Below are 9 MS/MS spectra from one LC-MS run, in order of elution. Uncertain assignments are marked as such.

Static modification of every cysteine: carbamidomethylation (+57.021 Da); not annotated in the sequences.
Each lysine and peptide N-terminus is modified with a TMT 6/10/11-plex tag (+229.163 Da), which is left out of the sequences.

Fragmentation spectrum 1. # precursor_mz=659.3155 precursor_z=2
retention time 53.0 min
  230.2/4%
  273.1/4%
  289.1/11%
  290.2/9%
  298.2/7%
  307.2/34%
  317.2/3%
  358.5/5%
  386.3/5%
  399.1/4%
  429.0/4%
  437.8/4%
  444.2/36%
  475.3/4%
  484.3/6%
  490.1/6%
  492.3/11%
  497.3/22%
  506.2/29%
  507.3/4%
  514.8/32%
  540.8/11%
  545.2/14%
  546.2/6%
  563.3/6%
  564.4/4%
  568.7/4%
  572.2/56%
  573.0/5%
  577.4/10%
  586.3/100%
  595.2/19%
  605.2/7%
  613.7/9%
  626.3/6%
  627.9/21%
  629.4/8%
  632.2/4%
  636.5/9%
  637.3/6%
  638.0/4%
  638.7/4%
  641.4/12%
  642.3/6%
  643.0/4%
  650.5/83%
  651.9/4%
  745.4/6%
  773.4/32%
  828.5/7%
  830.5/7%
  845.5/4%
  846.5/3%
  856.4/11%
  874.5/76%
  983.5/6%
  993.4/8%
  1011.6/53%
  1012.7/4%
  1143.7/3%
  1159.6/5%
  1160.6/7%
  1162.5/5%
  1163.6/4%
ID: GVCNLTHCQ, firm
Peak labels:
y4^2 273.1
y2-H2O 289.1
y2 307.2
b2 386.3
y3 444.2
b7-H2O^2 497.3
y4 545.2
b8-H2O^2 577.4
b8^2 586.3
y5-NH3 641.4
parent-H2O^2 650.5
b5 773.4
b6-H2O 856.4
b6 874.5
b7 1011.6
b7+i 1012.7

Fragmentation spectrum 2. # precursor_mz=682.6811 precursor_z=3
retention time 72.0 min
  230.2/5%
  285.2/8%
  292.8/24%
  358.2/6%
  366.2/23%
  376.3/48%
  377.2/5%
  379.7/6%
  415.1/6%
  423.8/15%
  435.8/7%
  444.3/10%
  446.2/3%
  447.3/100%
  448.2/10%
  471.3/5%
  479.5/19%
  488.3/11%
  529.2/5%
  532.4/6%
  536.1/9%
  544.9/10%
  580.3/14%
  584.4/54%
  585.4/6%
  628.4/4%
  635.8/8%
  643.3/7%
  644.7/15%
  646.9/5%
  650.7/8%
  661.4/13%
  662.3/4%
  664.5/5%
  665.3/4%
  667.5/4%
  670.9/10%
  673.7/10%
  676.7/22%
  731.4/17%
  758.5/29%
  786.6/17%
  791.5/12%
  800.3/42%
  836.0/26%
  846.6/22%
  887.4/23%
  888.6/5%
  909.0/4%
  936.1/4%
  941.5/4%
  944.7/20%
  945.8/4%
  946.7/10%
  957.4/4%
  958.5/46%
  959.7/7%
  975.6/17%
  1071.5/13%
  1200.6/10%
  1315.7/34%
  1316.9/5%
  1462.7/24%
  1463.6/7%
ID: GQNNDEALQ(deam)DFHAK, firm
Peak labels:
y3^2 292.8
y4^2 366.2
y1 376.3
y1+i 377.2
b5^2 379.7
y5^2 423.8
b6^2 444.3
y2 447.3
y2+i 448.2
y6^2 488.3
b3 529.2
b8^2 or y7-H2O^2 536.1
y7^2 or y12^3 544.9
y8^2 580.3
y3 584.4
y3+i 585.4
y9-H2O^2 635.8
b4 643.3
y9^2 644.7
parent-H2O^3 676.7
y4 731.4
b5 758.5
b12-H2O^2 791.5
b12^2 800.3
b13^2 836.0
y5 846.6
b6 887.4
b6+i 888.6
b7-NH3 941.5
y6-H2O 957.4
b7 958.5
y6 975.6
b8 1071.5
b9 1200.6
b10 1315.7
b10+i 1316.9
b11 1462.7
b11+i 1463.6

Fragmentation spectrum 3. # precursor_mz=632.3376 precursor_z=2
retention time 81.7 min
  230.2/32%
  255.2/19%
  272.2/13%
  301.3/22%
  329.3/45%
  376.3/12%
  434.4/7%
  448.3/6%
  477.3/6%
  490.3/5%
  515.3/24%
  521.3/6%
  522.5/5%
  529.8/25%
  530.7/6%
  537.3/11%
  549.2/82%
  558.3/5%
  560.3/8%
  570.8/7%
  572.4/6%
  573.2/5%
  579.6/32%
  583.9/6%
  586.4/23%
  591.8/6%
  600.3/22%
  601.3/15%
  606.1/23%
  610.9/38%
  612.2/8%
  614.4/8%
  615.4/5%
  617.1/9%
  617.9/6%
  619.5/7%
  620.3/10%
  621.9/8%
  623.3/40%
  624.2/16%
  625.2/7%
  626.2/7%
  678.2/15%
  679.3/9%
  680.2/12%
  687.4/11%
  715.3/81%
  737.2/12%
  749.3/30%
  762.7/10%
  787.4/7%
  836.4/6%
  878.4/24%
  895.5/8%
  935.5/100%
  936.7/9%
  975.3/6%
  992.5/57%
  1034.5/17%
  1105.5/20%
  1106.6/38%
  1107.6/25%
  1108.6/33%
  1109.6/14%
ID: VWAEYNPR, firm
Peak labels:
y2-NH3 255.2
y2 272.2
a1 301.3
b1 329.3
b2 515.3
y4 549.2
a3 558.3
b3 586.4
parent-H2O^2 623.3
a4 687.4
b4 715.3
y6 749.3
b5 878.4
y7 935.5
b6 992.5

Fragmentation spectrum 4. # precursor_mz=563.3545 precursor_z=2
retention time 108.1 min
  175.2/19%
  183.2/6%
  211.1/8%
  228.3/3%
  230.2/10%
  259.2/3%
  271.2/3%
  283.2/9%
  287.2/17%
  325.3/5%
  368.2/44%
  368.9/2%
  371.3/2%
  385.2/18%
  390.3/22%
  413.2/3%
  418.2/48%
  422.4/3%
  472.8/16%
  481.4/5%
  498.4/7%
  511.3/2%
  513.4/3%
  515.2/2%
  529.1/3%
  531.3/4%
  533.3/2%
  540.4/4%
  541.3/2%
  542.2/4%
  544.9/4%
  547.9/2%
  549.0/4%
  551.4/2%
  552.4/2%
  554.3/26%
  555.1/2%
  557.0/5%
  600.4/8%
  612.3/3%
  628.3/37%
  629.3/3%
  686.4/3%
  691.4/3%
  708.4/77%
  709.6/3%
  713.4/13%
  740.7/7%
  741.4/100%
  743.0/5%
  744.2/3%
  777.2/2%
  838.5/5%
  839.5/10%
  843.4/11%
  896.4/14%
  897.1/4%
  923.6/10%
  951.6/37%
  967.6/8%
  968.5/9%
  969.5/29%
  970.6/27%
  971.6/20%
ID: GMPILPLR, firm
Peak labels:
y1 175.2
a1 259.2
y2-NH3 271.2
b1 287.2
y3-NH3 368.2
y3 385.2
a2 390.3
b2 418.2
y4-NH3 481.4
b3 515.2
parent-H2O^2 554.3
a4 600.4
b4 628.3
b4+i 629.3
y6-NH3 691.4
y6 708.4
y6+i 709.6
b5 741.4
b6 838.5
y7 839.5
a7 923.6
b7 951.6

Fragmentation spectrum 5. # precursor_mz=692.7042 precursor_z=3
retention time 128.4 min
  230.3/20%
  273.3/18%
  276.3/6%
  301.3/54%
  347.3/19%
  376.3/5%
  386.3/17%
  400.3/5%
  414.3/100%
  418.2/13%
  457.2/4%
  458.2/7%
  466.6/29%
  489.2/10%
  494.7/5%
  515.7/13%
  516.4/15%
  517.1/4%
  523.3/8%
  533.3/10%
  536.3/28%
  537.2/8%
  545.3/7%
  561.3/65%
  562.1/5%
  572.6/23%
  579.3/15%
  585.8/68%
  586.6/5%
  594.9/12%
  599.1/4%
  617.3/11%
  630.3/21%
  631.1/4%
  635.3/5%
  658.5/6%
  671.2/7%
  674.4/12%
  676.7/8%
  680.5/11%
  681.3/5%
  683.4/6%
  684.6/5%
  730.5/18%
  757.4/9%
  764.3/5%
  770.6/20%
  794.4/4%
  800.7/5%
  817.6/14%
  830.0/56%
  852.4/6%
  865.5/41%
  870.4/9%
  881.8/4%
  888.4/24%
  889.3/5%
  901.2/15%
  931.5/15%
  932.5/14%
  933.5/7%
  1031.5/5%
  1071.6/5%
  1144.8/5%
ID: VETVVCATVAEAQAAATR, firm
Peak labels:
y2 276.3
a1 301.3
y3 347.3
y4-H2O 400.3
y4 418.2
b2 458.2
y5 489.2
b9-H2O^2 585.8
b9^2 594.9
y6 617.3
b10^2 or a4 630.3
b4 658.5
b12^2 730.5
b5 757.4
b13^2 794.4
y8 817.6
b14^2 830.0
b15^2 865.5
y9 888.4
y9+i 889.3
b16^2 901.2

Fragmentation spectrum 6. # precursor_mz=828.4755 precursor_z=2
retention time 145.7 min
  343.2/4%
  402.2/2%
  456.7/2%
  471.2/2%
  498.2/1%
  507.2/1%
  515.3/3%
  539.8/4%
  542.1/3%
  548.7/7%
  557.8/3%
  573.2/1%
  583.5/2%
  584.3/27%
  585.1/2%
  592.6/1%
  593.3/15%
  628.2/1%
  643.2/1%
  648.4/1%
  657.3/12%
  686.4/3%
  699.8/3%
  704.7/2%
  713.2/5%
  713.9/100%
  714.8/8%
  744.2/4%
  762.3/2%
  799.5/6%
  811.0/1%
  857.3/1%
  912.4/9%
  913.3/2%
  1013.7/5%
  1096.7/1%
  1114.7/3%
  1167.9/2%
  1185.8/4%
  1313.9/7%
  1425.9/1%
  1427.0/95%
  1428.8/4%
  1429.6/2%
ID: EVDIIITTAQIPN, firm
Peak labels:
y3 343.2
y5 542.1
b4 686.4
b5 799.5
b6 912.4
b6+i 913.3
b7 1013.7
b8 1114.7
b9 1185.8
b10 1313.9
b11 1427.0

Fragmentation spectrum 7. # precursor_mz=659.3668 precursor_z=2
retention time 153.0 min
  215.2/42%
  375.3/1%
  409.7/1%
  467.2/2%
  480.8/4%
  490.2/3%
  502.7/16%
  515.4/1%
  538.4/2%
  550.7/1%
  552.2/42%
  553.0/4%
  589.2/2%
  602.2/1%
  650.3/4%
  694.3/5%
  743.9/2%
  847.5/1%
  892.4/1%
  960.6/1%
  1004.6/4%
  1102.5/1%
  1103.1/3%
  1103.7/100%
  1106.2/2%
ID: AFADALDAVPV, tentative
Peak labels:
y2 215.2
parent-H2O^2 650.3
b8 1004.6
b9 1103.7

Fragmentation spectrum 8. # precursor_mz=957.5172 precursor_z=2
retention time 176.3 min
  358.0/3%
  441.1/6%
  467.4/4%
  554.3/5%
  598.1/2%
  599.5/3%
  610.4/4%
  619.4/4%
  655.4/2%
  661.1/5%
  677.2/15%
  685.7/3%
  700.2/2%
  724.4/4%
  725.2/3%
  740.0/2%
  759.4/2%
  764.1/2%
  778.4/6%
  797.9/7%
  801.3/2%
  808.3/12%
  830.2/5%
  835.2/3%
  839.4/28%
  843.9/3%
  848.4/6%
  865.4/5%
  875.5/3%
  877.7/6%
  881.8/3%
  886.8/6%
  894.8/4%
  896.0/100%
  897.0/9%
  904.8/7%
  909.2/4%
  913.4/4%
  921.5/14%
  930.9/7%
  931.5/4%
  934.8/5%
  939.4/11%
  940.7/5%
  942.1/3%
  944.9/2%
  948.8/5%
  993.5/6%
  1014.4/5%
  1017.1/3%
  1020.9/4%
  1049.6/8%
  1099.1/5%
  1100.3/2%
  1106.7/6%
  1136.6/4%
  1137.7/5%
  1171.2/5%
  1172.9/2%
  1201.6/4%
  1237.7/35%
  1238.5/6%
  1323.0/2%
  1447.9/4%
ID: MTAAGFLQSTPIFTIS, good
Peak labels:
y4 467.4
y6 677.2
y7 778.4
b6 808.3
y8 865.4
b7 921.5
y9 993.5
b8 1049.6
y10 1106.7
b9 1136.6
b10 1237.7
b12 1447.9

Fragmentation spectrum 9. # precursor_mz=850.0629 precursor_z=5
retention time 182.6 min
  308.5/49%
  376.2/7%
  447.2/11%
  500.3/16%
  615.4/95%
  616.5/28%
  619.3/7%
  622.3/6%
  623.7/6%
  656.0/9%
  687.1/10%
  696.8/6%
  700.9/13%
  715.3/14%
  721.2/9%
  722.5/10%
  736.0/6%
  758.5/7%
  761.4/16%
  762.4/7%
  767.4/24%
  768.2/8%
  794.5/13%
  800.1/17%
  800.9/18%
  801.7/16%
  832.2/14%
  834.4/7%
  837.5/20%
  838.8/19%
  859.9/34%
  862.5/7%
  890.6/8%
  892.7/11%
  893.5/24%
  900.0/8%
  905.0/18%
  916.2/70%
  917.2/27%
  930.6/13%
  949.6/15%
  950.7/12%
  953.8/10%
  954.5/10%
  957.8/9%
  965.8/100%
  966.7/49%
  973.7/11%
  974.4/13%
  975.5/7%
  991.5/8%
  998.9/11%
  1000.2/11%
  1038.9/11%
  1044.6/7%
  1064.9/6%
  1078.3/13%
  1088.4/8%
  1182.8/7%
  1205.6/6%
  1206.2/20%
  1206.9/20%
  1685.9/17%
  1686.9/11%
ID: LVMPSNDVSDLSM(ox)VLVPTPTYGEIAGTLTVNAVPAAK picked at isotope +1, tentative; or LVM(ox)PSNDVSDLSMVLVPTPTYGEIAGTLTVNAVPAAK picked at isotope +1, speculative
Localization is not certain.
Peak labels (top candidate):
y4^2 308.5
y1 376.2
y2 447.2
y3-H2O or y8^2 500.3
y4 615.4
y4+i 616.5
b11^2 700.9
y6-H2O 767.4
b16^2 973.7

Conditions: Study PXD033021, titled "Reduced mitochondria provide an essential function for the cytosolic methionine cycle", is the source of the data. The sample analysed here came from Paratrimastix pyriformis. Sample conditions: material: cells; tmt channels: differential centrifugation subcellular fractions (LOPIT). Peptides were generated by digestion with trypsin. The fragmentation method was CID, and the measurements were made on Orbitrap Fusion. Expect fragment mass errors of up to 0.5 m/z.